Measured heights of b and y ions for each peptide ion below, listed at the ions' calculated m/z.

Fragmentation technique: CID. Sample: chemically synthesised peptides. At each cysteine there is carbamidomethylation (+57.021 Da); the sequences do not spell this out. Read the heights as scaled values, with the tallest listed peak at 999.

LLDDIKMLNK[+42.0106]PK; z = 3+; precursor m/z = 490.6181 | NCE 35
227.175, 70 = b2
342.202, 10 = b3
450.770, 10 = y7++
457.229, 20 = b4
471.770, 20 = b8++
507.312, 50 = y8++
528.314, 20 = y4
564.826, 40 = y9++
613.844, 10 = b10++
622.339, 999 = y10++
641.398, 10 = y5
678.881, 130 = y11++

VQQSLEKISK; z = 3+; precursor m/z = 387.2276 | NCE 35
117.576, 38 = y2++
147.113, 25 = y1
228.134, 228 = b2
234.145, 25 = y2
238.166, 13 = y4++
347.229, 38 = y3
356.193, 25 = b3
359.229, 13 = y6++
402.745, 139 = y7++
443.225, 25 = b4
466.774, 936 = y8++
475.324, 38 = y4
507.285, 25 = b9++
530.803, 999 = y9++
604.366, 38 = y5
804.483, 25 = y7

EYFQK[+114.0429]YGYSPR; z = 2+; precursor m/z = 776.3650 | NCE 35
272.172, 270 = y2
293.113, 50 = b2
359.204, 779 = y3
371.680, 50 = y6++
405.693, 80 = b5++
440.182, 70 = b3
492.749, 40 = y7++
515.735, 170 = b7++
522.267, 330 = y4
556.778, 110 = y8++
568.240, 40 = b4
579.289, 919 = y5
597.267, 10 = b8++
630.312, 839 = y9++
689.309, 20 = b10++
711.844, 200 = y10++
742.352, 999 = y6
810.378, 210 = b5
973.441, 190 = b6
984.490, 410 = y7
1030.463, 90 = b7
1112.548, 160 = y8
1193.526, 440 = b8
1259.617, 50 = y9
1280.558, 280 = b9
1377.611, 20 = b10

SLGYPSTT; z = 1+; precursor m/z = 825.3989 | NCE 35
405.198, 999 = y4
421.208, 30 = b4
518.261, 30 = b5
568.261, 80 = y5
605.293, 50 = b6
625.283, 110 = y6
706.341, 160 = b7

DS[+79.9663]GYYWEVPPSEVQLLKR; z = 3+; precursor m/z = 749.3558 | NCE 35
340.054, 10 = b3
503.117, 70 = b4
535.322, 20 = y9++
583.848, 579 = y10++
633.382, 230 = y11++
657.441, 20 = y5
666.181, 80 = b5
697.904, 669 = y12++
756.509, 20 = y6
790.943, 999 = y13++
852.260, 40 = b6
872.475, 909 = y14++
954.007, 80 = y15++
981.303, 20 = b7
982.517, 170 = y16++
1069.636, 10 = y9
1080.371, 40 = b8
1166.689, 20 = y10

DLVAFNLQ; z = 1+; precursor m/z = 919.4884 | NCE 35
328.187, 10 = b3
374.203, 40 = y3
399.224, 40 = b4
521.272, 110 = y4
546.292, 160 = b5
592.309, 230 = y5
660.335, 200 = b6
691.377, 160 = y6
773.419, 999 = b7
804.461, 90 = y7

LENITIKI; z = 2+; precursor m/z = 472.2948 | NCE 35
243.134, 489 = b2
260.197, 383 = y2
294.210, 64 = y5++
351.231, 42 = y6++
357.177, 213 = b3
373.281, 128 = y3
406.747, 595 = b7++
415.753, 383 = y7++
571.309, 85 = b5
587.413, 128 = y5
684.393, 404 = b6
701.456, 999 = y6
812.488, 298 = b7
830.498, 128 = y7

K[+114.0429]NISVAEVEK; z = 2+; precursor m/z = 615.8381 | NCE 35
276.155, 90 = y2
357.188, 150 = b2
375.224, 190 = y3
428.730, 10 = b7++
470.272, 430 = b3
504.266, 130 = y4
542.785, 10 = b9++
557.304, 70 = b4
575.304, 450 = y5
656.373, 180 = b5
674.372, 190 = y6
727.410, 80 = b6
761.404, 999 = y7
856.452, 170 = b7
874.488, 719 = y8
955.521, 150 = b8
988.531, 150 = y9
1084.563, 120 = b9